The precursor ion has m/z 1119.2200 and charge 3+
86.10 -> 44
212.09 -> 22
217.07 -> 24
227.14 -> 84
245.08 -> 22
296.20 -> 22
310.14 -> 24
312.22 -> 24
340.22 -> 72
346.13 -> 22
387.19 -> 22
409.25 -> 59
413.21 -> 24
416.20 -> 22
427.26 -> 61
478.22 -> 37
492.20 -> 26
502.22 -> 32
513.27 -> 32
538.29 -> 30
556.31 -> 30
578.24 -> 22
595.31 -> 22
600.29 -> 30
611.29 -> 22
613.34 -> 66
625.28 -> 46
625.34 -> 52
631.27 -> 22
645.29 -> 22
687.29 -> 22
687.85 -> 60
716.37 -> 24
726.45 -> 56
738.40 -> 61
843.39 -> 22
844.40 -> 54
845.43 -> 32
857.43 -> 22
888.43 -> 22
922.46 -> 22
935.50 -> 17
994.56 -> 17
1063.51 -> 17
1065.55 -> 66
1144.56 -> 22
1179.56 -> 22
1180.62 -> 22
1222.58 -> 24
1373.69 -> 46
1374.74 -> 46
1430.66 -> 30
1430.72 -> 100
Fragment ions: {"478.22": "y4", "625.28": "y5 +F", "1179.56": "y10", "1373.69": "y12 +PP", "844.40": "y15^2 +PC(+57.02)G", "227.14": "b2 +(+42.01)-AL", "340.22": "b3 +L", "427.26": "b4 +S", "556.31": "b5 +E", "409.25": "b4-H2O", "538.29": "b5-H2O", "595.31": "b6-H2O", "312.22": "a3", "387.19": "int. LSEG", "416.20": "int. AAC(+57.02)L", "600.29": "int. PAAC(+57.02)LS", "86.10": "immonium L/I"}
Possible identities:
- (+42.01)-ALLSEGLDEVPAAC(+57.02)LSPC(+57.02)GPPNPTELFSESR (prob. 90%)
Modified residues: acetylation on the N-terminus, carbamidomethylation on C14 and carbamidomethylation on C18
Theoretical neutral mass: 3354.5748 Da
Precursor mass error: +18.9 ppm
Share of listed intensity explained: 38%
Cleavages seen: 9 of 30
Measured neutral mass: 3354.638 Da

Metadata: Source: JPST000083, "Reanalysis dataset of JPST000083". Sample origin: Homo sapiens. Sample conditions: strain: 414C2 induced pluripotent stem cell line; material: cells. Proteolytic enzyme: trypsin. The data come from TripleTOF 5600.